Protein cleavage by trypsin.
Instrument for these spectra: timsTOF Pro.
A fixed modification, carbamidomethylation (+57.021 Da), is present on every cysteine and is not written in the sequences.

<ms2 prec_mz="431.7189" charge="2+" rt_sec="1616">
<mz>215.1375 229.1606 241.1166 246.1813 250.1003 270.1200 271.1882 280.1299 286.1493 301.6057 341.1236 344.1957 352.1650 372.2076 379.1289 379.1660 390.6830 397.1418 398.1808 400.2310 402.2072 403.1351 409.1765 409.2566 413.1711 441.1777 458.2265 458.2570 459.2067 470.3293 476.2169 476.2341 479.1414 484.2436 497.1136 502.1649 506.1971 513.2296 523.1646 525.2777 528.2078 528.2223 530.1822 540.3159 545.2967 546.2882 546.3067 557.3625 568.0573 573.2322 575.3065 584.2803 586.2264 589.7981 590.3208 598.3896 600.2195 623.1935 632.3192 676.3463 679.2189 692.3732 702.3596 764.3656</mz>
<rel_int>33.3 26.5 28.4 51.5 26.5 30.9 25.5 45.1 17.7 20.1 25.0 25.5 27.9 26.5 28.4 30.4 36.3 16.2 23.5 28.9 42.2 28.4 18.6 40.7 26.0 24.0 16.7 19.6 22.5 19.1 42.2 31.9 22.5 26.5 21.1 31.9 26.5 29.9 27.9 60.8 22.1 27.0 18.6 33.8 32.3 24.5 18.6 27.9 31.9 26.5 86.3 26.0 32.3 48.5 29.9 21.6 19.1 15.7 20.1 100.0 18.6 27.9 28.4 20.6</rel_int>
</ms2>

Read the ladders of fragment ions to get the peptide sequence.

For the precursor at m/z 431.7189 in charge state 2+, the neutral mass is 861.423 Da.

y-ion ladder, read starting at the C-terminus, from H2O plus a proton (19.018):
y2 246.1813: +227.1635 = possibly K + V
y4 476.2341: +230.0528 = maybe D + D
y5 575.3065: +99.0724 = V
y6 676.3463: +101.0398 = T
Remaining mass between the last y ion and MH+: 186.08 = W

Sequence with mass gaps: WTV(230.0528 Da)(227.1635 Da).

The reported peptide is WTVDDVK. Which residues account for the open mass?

230.0528: DD, 230.054 by calculation
227.1635: VK, 227.163 by calculation
Calculated mass 861.423 Da; observed 861.423 Da.

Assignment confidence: 0.95
Interpreted peaks: y2 246.18 | b2-18 270.12 | y4-18 458.23 | y4-17 459.21 | y4 476.23 | y5 575.31 | y6 676.35